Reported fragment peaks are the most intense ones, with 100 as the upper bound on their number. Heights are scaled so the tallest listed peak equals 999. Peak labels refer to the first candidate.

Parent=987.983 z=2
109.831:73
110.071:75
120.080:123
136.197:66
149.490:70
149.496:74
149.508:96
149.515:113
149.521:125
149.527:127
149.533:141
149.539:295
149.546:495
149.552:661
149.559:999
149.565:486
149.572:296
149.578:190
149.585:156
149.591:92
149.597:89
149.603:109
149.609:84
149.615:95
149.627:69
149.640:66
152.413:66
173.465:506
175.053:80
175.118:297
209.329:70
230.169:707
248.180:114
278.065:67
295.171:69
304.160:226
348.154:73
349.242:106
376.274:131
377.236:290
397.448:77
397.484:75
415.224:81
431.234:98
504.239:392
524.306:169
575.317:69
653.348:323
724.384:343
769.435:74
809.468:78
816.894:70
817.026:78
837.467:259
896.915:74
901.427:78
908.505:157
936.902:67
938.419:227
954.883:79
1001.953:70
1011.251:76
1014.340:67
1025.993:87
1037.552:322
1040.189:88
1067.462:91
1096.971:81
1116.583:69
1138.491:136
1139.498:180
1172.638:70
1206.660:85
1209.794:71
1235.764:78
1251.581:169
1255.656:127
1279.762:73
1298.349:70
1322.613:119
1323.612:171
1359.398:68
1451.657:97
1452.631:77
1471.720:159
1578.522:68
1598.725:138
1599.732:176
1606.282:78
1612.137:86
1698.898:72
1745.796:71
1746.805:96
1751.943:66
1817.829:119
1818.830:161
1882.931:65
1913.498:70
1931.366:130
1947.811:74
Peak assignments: 175.12 y1, 304.16 y2, 504.24 y4, 938.42 y8, 1067.46 y9, 1138.49 y10, 1251.58 y11, 1322.61 y12, 1451.66 y13, 1598.73 y14, 377.24 b1, 524.31 b2, 653.35 b3, 724.38 b4, 837.47 b5, 908.51 b6, 1037.55 b7, 1255.66 b9, 1471.72 b11, 349.24 a1, 809.47 a5, 348.15 internal FEA, 120.08 immonium F, 230.17 tag ion, 1139.50 y10 13C, 1323.61 y12 13C, 1599.73 y14 13C
What it could be:
#1 (tmt)-FFEALAEFATDAEER (0.99)
Modifications: a TMT 6/10/11-plex tag on the N-terminus | Chemical formula: C87[13C]4H132N19[15N]O29 | Bonds covered: 11 of 14 | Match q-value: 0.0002 | Species: Chaetomium thermophilum | Precursor neutral mass: 1973.951 Da

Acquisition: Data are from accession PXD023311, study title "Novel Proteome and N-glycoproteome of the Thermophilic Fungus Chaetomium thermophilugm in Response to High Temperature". The analysed material came from Thermochaetoides thermophila. Sample conditions: strain: CGMCC 3.17990; material: mycelium; medium: CCM medium; time: 3 days growth; temperature: 30, 50 and 55 °C mixed in one TMT set; fraction: 10. The sample was digested using trypsin. Acquired on Q Exactive Plus with HCD.